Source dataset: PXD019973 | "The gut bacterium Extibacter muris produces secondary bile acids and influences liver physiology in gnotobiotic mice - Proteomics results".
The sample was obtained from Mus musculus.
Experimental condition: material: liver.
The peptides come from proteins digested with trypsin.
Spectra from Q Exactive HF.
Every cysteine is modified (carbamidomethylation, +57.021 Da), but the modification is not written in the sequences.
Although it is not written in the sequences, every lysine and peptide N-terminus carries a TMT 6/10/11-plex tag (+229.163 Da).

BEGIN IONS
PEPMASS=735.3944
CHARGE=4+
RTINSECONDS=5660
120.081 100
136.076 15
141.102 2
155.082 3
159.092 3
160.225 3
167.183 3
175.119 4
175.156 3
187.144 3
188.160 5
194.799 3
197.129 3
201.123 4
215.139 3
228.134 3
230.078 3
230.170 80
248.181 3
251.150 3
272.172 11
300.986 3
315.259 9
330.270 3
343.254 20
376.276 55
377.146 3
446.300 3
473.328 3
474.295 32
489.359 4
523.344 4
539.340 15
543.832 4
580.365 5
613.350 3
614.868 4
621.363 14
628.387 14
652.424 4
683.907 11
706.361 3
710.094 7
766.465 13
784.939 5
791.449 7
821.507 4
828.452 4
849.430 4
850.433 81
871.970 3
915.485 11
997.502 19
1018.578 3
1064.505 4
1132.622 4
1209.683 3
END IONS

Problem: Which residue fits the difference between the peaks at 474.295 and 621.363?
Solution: Gap of 147.068 observed, consistent with residue mass 147.068 for phenylalanine (F).

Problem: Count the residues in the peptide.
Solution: Its length is 19 residues.

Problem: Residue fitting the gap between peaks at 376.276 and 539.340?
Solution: The spacing of 163.064 matches tyrosine (Y), whose residue mass is 163.063.

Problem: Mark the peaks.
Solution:
mz,ion
376.28,y1+
539.34,y2+
652.42,y3+
766.47,y4+
343.25,b1+
474.30,b2+
621.36,b3+
850.43,b5+
997.50,b6+
315.26,a1+
446.30,a2+
201.12,internal LS
228.13,internal NL
230.08,internal ND
377.15,internal FND
120.08,immonium F
136.08,immonium Y
230.17,cleaved tag

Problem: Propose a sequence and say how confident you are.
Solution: LMFNDFLSSSSDKQNNLYK [high, 99%]

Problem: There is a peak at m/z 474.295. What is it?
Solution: That peak, m/z 474.295, is b2+: the first 2 residues (LM), charge 1+.

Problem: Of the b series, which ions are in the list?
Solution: b1, b2, b3, b5 and b6.

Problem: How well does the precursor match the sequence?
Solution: The calculated m/z is 735.3951, so the error is -1.0 ppm.

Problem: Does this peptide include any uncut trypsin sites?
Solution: 1 skipped, after K13.